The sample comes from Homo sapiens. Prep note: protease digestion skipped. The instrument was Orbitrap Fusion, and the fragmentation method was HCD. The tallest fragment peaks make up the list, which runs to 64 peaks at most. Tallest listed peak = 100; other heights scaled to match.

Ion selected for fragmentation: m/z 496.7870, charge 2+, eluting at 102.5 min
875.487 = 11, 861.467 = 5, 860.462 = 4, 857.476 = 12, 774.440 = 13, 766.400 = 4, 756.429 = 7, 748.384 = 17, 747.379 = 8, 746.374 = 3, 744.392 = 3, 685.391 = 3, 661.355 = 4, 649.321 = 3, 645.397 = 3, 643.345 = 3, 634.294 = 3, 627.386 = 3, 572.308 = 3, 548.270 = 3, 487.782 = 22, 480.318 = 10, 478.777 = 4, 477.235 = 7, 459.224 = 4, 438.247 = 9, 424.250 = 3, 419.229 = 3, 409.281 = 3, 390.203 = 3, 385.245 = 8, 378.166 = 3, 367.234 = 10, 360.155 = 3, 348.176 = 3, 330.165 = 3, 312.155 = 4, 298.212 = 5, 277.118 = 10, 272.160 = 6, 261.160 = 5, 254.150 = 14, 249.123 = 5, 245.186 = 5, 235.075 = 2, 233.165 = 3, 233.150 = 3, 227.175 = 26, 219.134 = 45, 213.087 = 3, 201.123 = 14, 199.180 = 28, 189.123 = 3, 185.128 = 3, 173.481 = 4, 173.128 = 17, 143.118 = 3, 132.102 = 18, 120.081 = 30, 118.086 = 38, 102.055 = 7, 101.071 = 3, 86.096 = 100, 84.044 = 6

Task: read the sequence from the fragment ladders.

The 2+ precursor ion, m/z 496.7870, has neutral mass 991.559 Da.

The y ions, taken from the C-terminus, build up from water plus a proton (19.018):
y1 118.086: +99.068 = V
y2 219.134: +101.048 = T
y3 348.176: +129.042 = E
y 766.400: +418.224 = a stretch of undetermined residues
Remainder from the last y ion to MH+: 226.17 = tentatively L/I + L/I

b ladder as read from the N-terminus, with a proton (1.007) as the base:
b2 227.175: +226.168 = tentatively L/I + L/I
b3 298.212: +71.037 = A
b4 385.245: +87.033 = S
b6 645.397: +260.152 = a gap, perhaps F + L/I
b7 774.440: +129.043 = E
b8 875.487: +101.047 = T
Going from the last b ion to the whole peptide (MH+ minus water): 99.07 = V

The steps fix [226.168]AS[260.152]ETV, where a mass stands for residues that they leave open.

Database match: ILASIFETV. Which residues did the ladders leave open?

IL weighs 226.168, for the gap of 226.168.
IF weighs 260.152, for the gap of 260.152.
Peptide mass: 991.559 Da (calculated).

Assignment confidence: 0.99
Assignments: y1 at 118.086; y2 at 219.134; y3 at 348.176; y7 at 766.400; b2 at 227.175; b3 at 298.212; b4 at 385.245; b6 at 645.397; b7 at 774.440; b8 at 875.487; y2-H2O at 201.123; y3-H2O at 330.165; y4-H2O at 477.235; y7-H2O at 748.384; y8-H2O at 861.467; b4-H2O at 367.234; b5-H2O at 480.318; b6-H2O at 627.386; b7-H2O at 756.429; b8-H2O at 857.476; a2 at 199.180; parent-H2O(2+) at 487.782; int(LA) at 185.128; int(IF-CO) at 233.165; int(FE-CO) at 249.123; int(LAS-H2O) at 254.150; int(IF) at 261.160; int(LAS) at 272.160; int(FE) at 277.118; int(FET-H2O) at 360.155; int(FET) at 378.166; int(IFE) at 390.203; int(ASIF) at 419.229; imm(E-H2O) at 84.044; imm(L/I) at 86.096; imm(E) at 102.055; imm(F) at 120.081